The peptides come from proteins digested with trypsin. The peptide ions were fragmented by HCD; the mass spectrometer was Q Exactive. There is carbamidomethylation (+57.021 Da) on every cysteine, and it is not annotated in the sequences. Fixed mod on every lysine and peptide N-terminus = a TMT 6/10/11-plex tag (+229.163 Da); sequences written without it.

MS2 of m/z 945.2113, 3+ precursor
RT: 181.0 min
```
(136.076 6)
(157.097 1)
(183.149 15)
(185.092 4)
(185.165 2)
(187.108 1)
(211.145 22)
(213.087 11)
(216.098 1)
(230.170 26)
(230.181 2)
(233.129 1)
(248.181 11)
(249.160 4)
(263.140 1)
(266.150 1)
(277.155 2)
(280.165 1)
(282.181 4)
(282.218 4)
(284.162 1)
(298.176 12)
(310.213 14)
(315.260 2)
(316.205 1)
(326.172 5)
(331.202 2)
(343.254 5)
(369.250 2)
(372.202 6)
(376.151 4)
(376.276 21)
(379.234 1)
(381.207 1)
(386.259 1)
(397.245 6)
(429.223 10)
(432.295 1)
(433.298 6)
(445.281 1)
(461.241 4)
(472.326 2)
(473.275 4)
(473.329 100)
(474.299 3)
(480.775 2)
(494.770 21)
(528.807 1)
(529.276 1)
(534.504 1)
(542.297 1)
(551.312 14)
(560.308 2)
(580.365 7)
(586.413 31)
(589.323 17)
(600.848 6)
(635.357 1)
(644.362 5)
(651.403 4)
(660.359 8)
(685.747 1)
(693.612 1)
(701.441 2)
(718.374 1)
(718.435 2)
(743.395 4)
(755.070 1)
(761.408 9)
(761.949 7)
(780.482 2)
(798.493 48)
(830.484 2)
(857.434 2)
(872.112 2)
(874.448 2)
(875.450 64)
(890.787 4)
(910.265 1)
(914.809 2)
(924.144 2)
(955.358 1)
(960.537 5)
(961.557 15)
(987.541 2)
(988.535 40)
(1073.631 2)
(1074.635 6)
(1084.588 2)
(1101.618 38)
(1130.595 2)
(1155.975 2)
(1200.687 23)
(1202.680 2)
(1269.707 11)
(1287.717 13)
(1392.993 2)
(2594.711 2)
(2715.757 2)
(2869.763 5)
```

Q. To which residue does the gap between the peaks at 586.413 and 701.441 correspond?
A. Taking the difference yields 115.028, in agreement with aspartate (D), residue mass 115.027.

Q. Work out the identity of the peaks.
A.
| m/z | ion |
|---|---|
| 376.276 | y1 |
| 473.329 | y2 |
| 586.413 | y3 |
| 701.441 | y4 |
| 798.493 | y5 |
| 961.557 | y6 |
| 1074.635 | y7 |
| 343.254 | b1 |
| 474.299 | b2 |
| 589.323 | b3 |
| 660.359 | b4 |
| 761.408 | b5 |
| 875.450 | b6 |
| 988.535 | b7 |
| 1101.618 | b8 |
| 1200.687 | b9 |
| 1287.717 | b10 |
| 780.482 | y5-H2O |
| 743.395 | b5-H2O |
| 857.434 | b6-H2O |
| 1084.588 | b8-NH3 |
| 1269.707 | b10-H2O |
| 315.260 | a1 |
| 960.537 | a7 |
| 1073.631 | a8 |
| 157.097 | internal SP-CO |
| 183.149 | internal PL-CO |
| 185.092 | internal SP |
| 187.108 | internal VS |
| 211.145 | internal PL |
| 213.087 | internal PD |
| 216.098 | internal TN |
| 249.160 | internal YL-CO |
| 263.140 | internal VY |
| 266.150 | internal VSP-H2O |
| 277.155 | internal YL |
| 280.165 | internal SPL-H2O |
| 284.162 | internal VSP |
| 298.176 | internal SPL |
| 310.213 | internal PLV |
| 326.172 | internal PDI |
| 376.151 | internal YPD |
| 397.245 | internal LVSP |
| 473.275 | internal PLVY |
| 136.076 | Y immonium |
| 230.170 | intact tag |

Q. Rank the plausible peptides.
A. IMDATNILVSPLVYLYPDIPK (99%)

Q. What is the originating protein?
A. Signal transducer and activator of transcription 3 (STAT3, P40763), residues 659 to 679.

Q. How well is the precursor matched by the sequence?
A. Calc. m/z 945.2112, error +0.1 ppm.